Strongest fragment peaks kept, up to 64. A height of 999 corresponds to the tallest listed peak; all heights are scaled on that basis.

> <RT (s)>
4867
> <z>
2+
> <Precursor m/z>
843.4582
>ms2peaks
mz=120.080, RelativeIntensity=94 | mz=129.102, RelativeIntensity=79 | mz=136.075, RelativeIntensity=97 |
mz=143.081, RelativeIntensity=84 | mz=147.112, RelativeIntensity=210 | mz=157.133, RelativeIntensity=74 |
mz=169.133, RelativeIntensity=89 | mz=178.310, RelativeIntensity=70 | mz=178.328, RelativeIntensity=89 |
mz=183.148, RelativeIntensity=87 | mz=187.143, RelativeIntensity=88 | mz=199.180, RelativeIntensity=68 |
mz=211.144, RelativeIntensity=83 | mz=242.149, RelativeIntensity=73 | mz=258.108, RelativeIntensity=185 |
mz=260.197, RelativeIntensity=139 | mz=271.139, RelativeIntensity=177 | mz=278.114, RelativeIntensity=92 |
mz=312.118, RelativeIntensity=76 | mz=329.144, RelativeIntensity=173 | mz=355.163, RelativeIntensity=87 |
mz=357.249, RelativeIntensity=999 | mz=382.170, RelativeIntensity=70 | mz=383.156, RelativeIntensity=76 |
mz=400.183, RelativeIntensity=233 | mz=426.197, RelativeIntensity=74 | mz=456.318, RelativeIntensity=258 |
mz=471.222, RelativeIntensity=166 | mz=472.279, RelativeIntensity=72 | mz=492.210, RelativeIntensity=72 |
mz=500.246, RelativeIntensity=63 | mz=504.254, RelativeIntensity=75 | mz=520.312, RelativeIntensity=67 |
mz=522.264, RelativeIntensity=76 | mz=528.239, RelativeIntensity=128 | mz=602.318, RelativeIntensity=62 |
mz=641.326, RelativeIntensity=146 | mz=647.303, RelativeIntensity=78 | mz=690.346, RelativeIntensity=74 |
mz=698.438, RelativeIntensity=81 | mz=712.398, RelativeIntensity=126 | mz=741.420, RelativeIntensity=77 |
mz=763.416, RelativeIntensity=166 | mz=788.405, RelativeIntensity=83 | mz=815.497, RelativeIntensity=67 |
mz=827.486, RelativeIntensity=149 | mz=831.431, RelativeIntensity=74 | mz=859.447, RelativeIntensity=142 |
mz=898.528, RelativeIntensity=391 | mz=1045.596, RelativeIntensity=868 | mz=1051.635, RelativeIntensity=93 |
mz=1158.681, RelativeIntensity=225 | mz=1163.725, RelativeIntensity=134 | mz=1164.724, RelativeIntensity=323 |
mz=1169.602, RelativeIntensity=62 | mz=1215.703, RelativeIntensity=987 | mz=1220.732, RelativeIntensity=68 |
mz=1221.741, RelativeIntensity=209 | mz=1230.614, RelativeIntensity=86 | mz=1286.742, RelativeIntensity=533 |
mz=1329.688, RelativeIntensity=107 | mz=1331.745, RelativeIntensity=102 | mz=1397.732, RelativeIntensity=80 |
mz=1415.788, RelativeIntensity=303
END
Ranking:
* AAQEAGLFAEEIVPIK (confidence 99%)
Modifications: none
Chemical formula: C77H124N18O24
Calculated monoisotopic mass: 1684.9036 Da
Mass error: -1.0 ppm
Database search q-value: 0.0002
Labelled peaks: 147.11 -> y(1) | 260.20 -> y(2) | 357.25 -> y(3) | 456.32 -> y(4) | 698.44 -> y(6) | 827.49 -> y(7) | 898.53 -> y(8) | 1045.60 -> y(9) | 1158.68 -> y(10) | 1215.70 -> y(11) | 1286.74 -> y(12) | 1415.79 -> y(13) | 143.08 -> b(2) | 271.14 -> b(3) | 400.18 -> b(4) | 471.22 -> b(5) | 528.24 -> b(6) | 641.33 -> b(7) | 788.41 -> b(8) | 859.45 -> b(9) | 1230.61 -> b(12) | 1329.69 -> b(13) | 129.10 -> y(1)-18 | 763.42 -> y(14)-18^2+ | 382.17 -> b(4)-18 | 383.16 -> b(4)-17 | 500.25 -> a(6) | 183.15 -> internal-PI-28 | 211.14 -> internal-PI | 242.15 -> internal-AGL | 258.11 -> internal-QE | 329.14 -> internal-AQE | 120.08 -> imm F

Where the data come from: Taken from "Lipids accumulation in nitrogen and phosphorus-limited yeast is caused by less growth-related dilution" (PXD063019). Species listed for the study: Yarrowia lipolytica and Rhodotorula toruloides. Recorded for this sample: strain: IFO0880; material: cells; method: label-free data-dependent acquisition, Orbitrap Fusion Lumos. Proteins were proteolysed with trypsin. The spectra were recorded with HCD fragmentation.